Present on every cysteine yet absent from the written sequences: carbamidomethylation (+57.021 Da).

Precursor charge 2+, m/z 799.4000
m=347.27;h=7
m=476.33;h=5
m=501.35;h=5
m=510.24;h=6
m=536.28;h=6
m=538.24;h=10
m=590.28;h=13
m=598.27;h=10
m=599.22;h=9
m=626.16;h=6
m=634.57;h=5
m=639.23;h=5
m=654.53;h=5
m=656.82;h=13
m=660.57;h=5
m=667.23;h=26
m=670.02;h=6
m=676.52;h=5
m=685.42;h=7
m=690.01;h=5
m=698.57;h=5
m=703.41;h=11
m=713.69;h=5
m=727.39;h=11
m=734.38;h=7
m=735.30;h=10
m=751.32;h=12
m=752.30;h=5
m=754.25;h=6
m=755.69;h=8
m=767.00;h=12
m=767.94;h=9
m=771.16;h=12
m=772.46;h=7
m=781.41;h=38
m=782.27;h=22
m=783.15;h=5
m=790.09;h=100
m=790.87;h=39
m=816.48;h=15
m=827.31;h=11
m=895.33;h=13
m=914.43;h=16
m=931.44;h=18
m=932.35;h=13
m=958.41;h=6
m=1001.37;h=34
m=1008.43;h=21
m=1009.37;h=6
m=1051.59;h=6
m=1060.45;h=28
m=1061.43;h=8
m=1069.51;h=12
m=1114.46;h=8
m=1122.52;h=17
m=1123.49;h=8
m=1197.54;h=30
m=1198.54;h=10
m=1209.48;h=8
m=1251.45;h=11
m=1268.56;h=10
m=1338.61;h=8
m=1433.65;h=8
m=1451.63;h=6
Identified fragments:
ion	m/z
y3	347.27
y4	476.33
y5	590.28
y6	703.41
y7	816.48
y8	931.44
y9	1060.45
y10	1197.54
y11	1268.56
y13(2+)	727.39
b6	538.24
b7	667.23
b8	782.27
b9	895.33
b10	1008.43
b11	1122.52
b12	1251.45
b13	1338.61
b14	1451.63
y6-18	685.42
y8-17	914.43
b14-18	1433.65
a6	510.24
a7	639.23
a8	754.25
parent-18(2+)	790.09
b8 M+1	783.15
y8 M+1	932.35
b10 M+1	1009.37
y9 M+1	1061.43
b11 M+1	1123.49
y10 M+1	1198.54
Candidates:
1. SGGQAHEDLLNESIK | 90%
Chemical formula: C66H108N20O26 | Mass error: +6.9 ppm | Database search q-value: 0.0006 | Neutral mass: 1596.785 Da

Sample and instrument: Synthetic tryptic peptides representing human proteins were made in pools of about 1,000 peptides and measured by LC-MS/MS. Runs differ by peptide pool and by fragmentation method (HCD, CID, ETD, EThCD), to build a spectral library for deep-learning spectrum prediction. Experimental condition: run type: standard; material: synthetic tryptic peptide pool. Setup: Orbitrap Fusion ETD, CID. Fragments were measured at unit resolution, so match them within 0.5 m/z. Origin: chemical peptide synthesis.